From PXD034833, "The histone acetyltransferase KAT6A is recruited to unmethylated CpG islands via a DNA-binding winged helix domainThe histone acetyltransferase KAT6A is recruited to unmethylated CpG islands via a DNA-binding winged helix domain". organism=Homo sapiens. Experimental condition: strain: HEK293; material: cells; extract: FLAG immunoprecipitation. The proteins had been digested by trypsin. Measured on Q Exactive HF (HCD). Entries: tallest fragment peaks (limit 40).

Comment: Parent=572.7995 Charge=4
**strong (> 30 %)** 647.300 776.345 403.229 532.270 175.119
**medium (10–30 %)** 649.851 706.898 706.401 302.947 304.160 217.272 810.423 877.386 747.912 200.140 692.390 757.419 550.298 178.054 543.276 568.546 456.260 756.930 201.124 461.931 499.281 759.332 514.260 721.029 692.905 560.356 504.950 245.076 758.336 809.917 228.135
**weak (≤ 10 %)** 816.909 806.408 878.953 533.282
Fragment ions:
- y1, 175.119
- y2, 304.160
- y3, 403.229
- y4, 532.270
- y5, 647.300
- y6, 776.345
- y7, 877.386
- y14 2+, 816.909
- b2, 200.140
- b5, 543.276
- b7, 757.419
- b12 2+, 649.851
- b13 2+, 706.401
- b14 2+, 756.930
- b14 3+, 504.950
- b16 2+, 878.953
- y4-H2O, 514.260
- y6-H2O, 758.336
- b14-H2O 2+, 747.912
- p-NH3 4+, 568.546
- ED internal, 245.076
- b13 2+ isotope, 706.898
Candidate: KADIDLTKRAGELTEDEVER
Conf.: 99%
Precursor mass error: +1.5 ppm
Matched intensity: 69%
Bonds covered: 12 of 19
Taxon: Homo sapiens
Stretches of unproven order: K1-A2, D3-D5, K8-E12